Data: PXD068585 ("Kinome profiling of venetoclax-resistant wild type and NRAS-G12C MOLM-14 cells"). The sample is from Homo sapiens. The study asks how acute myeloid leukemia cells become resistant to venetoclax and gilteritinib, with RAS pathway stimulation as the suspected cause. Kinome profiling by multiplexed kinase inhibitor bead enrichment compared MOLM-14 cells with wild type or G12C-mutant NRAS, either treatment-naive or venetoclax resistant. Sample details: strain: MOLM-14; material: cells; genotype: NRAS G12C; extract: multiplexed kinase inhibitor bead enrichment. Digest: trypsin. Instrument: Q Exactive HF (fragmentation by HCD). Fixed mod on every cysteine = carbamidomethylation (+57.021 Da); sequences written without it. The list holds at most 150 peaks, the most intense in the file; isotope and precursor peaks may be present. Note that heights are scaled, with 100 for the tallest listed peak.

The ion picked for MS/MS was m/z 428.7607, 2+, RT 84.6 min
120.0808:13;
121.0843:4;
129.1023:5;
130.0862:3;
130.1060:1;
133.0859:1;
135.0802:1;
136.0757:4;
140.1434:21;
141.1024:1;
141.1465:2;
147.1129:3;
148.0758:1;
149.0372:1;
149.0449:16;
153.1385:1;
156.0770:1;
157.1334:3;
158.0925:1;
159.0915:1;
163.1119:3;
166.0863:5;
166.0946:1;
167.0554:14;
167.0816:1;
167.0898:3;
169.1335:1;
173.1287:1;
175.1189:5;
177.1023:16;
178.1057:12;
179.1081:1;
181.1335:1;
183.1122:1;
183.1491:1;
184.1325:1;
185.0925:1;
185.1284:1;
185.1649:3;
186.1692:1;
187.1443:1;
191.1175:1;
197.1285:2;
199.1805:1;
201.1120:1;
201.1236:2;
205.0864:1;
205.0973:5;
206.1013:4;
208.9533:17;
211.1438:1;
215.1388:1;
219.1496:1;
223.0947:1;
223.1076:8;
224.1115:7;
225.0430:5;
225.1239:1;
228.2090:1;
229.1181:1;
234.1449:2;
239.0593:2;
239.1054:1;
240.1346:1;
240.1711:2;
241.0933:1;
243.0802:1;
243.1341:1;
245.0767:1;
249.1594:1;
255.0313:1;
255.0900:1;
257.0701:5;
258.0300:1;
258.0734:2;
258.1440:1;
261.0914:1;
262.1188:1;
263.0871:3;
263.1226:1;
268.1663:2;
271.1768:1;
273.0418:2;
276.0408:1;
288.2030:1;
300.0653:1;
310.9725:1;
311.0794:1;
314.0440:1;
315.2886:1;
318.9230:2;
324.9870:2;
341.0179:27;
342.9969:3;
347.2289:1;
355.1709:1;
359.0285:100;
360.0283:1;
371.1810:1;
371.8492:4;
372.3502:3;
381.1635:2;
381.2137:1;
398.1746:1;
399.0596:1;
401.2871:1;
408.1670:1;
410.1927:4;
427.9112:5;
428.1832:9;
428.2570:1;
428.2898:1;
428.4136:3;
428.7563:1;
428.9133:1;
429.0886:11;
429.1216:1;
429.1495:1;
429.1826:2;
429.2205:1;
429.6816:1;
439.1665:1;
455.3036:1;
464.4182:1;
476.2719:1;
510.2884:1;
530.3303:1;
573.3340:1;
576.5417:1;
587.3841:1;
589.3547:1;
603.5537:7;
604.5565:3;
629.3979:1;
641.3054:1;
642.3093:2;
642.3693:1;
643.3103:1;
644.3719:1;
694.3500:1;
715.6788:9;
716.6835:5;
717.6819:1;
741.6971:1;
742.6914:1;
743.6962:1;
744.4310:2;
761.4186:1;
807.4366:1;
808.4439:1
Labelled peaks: no ion series assigned
Proposed sequence: unknown